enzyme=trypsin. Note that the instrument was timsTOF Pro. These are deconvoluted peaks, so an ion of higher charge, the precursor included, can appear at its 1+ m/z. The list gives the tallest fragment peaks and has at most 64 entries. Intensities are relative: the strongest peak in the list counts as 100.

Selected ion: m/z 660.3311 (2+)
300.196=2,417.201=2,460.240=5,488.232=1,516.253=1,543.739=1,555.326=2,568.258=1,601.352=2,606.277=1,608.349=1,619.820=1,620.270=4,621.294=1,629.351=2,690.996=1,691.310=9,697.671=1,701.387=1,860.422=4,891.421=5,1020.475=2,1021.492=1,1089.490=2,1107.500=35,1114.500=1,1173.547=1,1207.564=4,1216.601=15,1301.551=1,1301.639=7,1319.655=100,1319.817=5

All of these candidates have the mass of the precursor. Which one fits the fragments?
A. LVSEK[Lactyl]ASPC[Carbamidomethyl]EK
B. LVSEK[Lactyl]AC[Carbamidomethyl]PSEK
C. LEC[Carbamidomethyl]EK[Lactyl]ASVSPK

Select B (LVSEK[Lactyl]AC[Carbamidomethyl]PSEK). Matched b and y ions per candidate: 8 for A, 10 for B and 1 for C.

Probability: 90%
Peak annotations:
b3: 300.196
internal SEK[Lactyl]: 417.201
y4: 460.240
a5: 601.352
y5: 620.270
b5: 629.351
y6: 691.310
b7: 860.422
y7: 891.421
y8: 1020.475
y9-H2O: 1089.490
y9: 1107.500
b10: 1173.547
precursor: 1319.655